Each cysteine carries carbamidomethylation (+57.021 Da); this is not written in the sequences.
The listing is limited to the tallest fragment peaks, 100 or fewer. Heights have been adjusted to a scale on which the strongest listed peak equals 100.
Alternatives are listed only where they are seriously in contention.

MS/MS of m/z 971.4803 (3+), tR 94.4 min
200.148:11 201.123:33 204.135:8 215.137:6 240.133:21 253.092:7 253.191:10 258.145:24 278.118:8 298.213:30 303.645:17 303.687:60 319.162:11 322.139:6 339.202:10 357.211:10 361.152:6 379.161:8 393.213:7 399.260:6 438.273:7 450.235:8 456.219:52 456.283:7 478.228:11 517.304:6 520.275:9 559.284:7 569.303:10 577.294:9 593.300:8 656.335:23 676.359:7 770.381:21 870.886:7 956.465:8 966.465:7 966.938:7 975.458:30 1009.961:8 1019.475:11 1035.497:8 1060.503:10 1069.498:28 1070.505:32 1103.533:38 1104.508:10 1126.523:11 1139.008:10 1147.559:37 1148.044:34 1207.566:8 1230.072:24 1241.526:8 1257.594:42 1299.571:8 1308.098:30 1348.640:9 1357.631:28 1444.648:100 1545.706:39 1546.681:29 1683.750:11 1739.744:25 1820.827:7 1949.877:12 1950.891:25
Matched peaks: {"1444.648": "y12", "456.219": "y4", "1257.594": "y23++", "1545.706": "y13", "1103.533": "y9", "1147.559": "y21++", "201.123": "int VT", "298.213": "b3", "975.458": "y17++", "1308.098": "y24++", "1357.631": "y25++", "1069.498": "y19++", "1950.891": "y17 M+1", "1739.744": "y15", "258.145": "int VTG", "656.335": "y6", "770.381": "y7", "240.133": "int VTG-H2O", "1949.877": "y17", "319.162": "y3", "357.211": "int VVTG", "569.303": "y5", "1060.503": "y19-H2O++", "1348.640": "y25-H2O++", "379.161": "int TGYG", "956.465": "y8", "1009.961": "y18-H2O++", "204.135": "y2", "253.092": "int HD", "966.465": "y17-H2O++", "676.359": "b7", "966.938": "y17-NH3++", "456.283": "b5", "438.273": "b5-H2O", "322.139": "int TGY", "399.260": "b4"}
Rank 1: VVVTGYGVTSPIGHTPEDFWNSLHDGK
Assignment confidence: almost certain, 99%
Mods: none; Precursor error: +1.7 ppm; Bonds covered: 19 of 26; Protein: 3-oxoacyl-[acyl-carrier-protein] synthase 2 (fabF, A0AAX1K2D4); Position in protein: 6-32; Residues whose order the peaks leave open: T9-S10, P11-I12, G13-H14, P16-D18, G26-K27

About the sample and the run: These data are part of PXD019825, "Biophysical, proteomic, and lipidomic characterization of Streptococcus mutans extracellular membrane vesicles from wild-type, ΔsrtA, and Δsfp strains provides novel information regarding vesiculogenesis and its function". Origin (species): Streptococcus mutans serotype C. Recorded for this sample: material: cytoplasmic membrane; medium: Terleckyj defined medium; genotype: wild type. Enzymatic digestion was performed using trypsin. Analysis was carried out on Q Exactive HF.